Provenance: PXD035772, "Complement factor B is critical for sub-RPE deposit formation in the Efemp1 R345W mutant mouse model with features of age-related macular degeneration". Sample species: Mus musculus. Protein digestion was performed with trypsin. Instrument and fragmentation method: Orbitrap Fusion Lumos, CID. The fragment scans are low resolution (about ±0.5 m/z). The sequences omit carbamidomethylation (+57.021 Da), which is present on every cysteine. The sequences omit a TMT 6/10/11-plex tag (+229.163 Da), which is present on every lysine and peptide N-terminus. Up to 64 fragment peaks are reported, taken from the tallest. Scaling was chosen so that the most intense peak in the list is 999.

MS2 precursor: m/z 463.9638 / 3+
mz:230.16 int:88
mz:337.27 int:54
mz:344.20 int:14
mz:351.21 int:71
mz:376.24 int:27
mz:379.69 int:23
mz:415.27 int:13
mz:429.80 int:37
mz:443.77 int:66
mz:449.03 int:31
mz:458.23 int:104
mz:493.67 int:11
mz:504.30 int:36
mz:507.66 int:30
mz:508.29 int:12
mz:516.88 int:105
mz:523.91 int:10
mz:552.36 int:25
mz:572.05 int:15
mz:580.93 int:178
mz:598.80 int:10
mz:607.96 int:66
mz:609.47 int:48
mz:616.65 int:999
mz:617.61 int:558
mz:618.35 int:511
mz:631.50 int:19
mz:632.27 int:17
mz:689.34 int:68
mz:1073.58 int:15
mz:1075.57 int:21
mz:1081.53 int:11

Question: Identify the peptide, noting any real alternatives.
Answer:
- GKGGQQK (confidence 0.95)

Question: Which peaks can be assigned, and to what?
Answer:
616.65 a2
458.23 p-H2O+++
351.21 b3++
689.34 y4
443.77 b5++
504.30 y2
507.66 b6++
376.24 y1
552.36 y6++
379.69 b4++

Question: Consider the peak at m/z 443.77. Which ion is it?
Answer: m/z 443.77 represents b5++, namely the first 5 residues (GKGGQ), charge 2+.

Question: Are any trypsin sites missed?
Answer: 1 left uncut: after K2.